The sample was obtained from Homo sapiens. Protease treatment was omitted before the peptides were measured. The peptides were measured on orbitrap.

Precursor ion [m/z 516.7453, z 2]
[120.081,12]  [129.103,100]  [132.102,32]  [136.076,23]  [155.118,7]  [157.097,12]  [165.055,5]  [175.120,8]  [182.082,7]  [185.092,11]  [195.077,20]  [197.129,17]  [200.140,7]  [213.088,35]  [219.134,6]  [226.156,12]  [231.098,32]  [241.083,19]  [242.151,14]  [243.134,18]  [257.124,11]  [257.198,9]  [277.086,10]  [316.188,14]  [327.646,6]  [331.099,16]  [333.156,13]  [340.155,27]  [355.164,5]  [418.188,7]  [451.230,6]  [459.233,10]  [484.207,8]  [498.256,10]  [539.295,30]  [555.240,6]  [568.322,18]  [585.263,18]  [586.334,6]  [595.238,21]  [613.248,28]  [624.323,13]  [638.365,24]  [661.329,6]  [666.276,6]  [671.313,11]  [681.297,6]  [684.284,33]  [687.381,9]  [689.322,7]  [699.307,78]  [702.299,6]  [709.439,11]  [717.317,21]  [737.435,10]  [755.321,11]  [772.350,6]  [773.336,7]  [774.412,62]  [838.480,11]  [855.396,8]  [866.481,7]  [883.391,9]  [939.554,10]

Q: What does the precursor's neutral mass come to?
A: Subtract 1.00728 from the m/z and multiply the result by 2: 1031.476 Da.

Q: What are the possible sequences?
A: EEDKEAAQL (0.99)

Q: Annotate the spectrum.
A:
ion	m/z
y1	132.102
a2	231.098
b2-H2O	241.083
y2-H2O	242.151
y2-NH3	243.134
b4-H2O	484.207
b5-H2O	613.248
b6-H2O	684.284
b6	702.299
b7-H2O	755.321
b7	773.336
y7	774.412
b8-H2O	883.391
Likely also present: EESTRNPSL/2 at m/z 516.75, with y2 219.134, y3 316.188, y5 586.334, y6 687.381, b6 717.317